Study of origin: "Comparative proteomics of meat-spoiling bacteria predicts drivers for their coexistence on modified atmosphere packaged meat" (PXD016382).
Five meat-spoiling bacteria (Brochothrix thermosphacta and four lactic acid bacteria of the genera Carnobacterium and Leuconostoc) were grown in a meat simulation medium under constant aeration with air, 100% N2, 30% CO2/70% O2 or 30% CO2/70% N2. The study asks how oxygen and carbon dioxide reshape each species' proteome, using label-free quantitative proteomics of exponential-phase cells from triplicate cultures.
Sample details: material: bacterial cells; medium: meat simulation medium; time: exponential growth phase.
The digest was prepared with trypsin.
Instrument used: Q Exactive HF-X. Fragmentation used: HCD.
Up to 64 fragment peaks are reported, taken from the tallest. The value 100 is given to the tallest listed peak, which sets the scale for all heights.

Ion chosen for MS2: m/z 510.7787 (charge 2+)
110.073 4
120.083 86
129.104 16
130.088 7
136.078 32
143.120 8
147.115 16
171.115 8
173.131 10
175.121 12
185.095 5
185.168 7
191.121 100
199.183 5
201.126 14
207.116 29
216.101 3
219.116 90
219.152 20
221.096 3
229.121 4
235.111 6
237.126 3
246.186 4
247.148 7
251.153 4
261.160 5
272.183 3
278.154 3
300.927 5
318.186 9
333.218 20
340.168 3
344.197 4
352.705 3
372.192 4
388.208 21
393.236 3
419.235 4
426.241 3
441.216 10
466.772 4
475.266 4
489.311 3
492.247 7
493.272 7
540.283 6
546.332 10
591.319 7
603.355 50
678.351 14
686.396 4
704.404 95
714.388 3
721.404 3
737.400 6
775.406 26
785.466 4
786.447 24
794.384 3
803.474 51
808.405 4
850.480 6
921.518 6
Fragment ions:
136.078: imm. Y
207.116: a2
786.447: y8
333.218: y3
147.115: y1
129.104: y1-H2O
130.088: y1-NH3
235.111: b2
246.186: y2
Putative peptide: AYGGPELSVK [low]
Measured neutral mass: 1019.543 Da